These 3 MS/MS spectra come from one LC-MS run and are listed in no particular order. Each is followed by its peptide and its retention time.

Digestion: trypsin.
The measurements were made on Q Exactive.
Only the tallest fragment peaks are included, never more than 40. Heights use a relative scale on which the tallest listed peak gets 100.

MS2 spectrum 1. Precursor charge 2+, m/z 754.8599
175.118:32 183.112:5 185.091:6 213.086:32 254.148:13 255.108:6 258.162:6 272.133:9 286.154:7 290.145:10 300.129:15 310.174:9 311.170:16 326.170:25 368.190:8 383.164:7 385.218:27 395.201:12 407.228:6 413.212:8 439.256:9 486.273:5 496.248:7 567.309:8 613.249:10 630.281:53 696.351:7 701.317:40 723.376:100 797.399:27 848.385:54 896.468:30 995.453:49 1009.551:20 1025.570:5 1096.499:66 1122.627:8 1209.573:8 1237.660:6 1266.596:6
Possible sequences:
* GGAGGLTFFAPNEDR [very strong, 99%]
Fragment assignments: 175.12 = y1+; 272.13 = y2-H2O+; 290.15 = y2+; 300.13 = b5+; 385.22 = a6+; 395.20 = b6-H2O+; 413.21 = b6+; 496.25 = b7-H2O+; 613.25 = y5-NH3+; 630.28 = y5+; 701.32 = y6+; 848.39 = y7+; 995.45 = y8+; 1096.50 = y9+; 1209.57 = y10+; 1266.60 = y11+
Eluted at 98.3 min

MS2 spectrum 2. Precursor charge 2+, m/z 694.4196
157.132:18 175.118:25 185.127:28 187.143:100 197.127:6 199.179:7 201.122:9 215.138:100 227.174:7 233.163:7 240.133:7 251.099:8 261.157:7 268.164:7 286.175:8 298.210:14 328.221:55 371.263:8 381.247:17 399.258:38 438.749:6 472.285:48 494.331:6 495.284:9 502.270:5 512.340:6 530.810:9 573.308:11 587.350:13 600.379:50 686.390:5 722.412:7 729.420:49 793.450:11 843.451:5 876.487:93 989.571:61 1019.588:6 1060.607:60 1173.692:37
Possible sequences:
* TLLALFEKPSLR [very strong, 99%]
Fragment assignments: 157.13 = int LA-CO; 175.12 = y1+; 185.13 = int LA; 187.14 = a2+; 197.13 = b2-H2O+; 199.18 = int LL-CO; 201.12 = int SL; 215.14 = b2+; 227.17 = int LL; 233.16 = int LF-CO; 261.16 = int LF; 298.21 = int LLA; 328.22 = b3+; 371.26 = a4+; 381.25 = b4-H2O+; 399.26 = b4+; 438.75 = y7++; 472.29 = y4+; 494.33 = b5-H2O+; 495.28 = y8++; 512.34 = b5+; 530.81 = y9++; 587.35 = y10++; 600.38 = y5+; 729.42 = y6+; 876.49 = y7+; 989.57 = y8+; 1060.61 = y9+; 1173.69 = y10+
Eluted at 117.8 min

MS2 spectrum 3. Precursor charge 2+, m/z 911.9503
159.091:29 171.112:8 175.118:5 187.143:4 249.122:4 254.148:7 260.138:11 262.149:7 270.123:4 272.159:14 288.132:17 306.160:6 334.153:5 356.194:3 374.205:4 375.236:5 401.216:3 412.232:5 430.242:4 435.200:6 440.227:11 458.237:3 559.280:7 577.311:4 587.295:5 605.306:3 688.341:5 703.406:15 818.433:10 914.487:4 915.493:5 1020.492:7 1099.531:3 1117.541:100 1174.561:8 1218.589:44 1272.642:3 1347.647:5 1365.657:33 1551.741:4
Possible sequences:
* GLTWFTPSDDQSLISR [very strong, 99%]
Fragment assignments: 159.09 = Imm-W; 171.11 = b2+; 175.12 = y1+; 249.12 = int FT; 254.15 = b3-H2O+; 260.14 = int TW-CO; 262.15 = y2+; 270.12 = int TW-H2O; 272.16 = b3+; 288.13 = int TW; 306.16 = int WF-CO; 334.15 = int WF; 375.24 = y3+; 401.22 = int LTW; 430.24 = a4+; 435.20 = int TWF; 440.23 = b4-H2O+; 458.24 = b4+; 559.28 = y10++; 577.31 = a5+; 587.30 = b5-H2O+; 605.31 = b5+; 688.34 = b6-H2O+; 703.41 = y6+; 818.43 = y7+; 1020.49 = y9+; 1099.53 = y10-H2O+; 1117.54 = y10+; 1218.59 = y11+; 1347.65 = y12-H2O+; 1365.66 = y12+; 1551.74 = y13+
Eluted at 123.7 min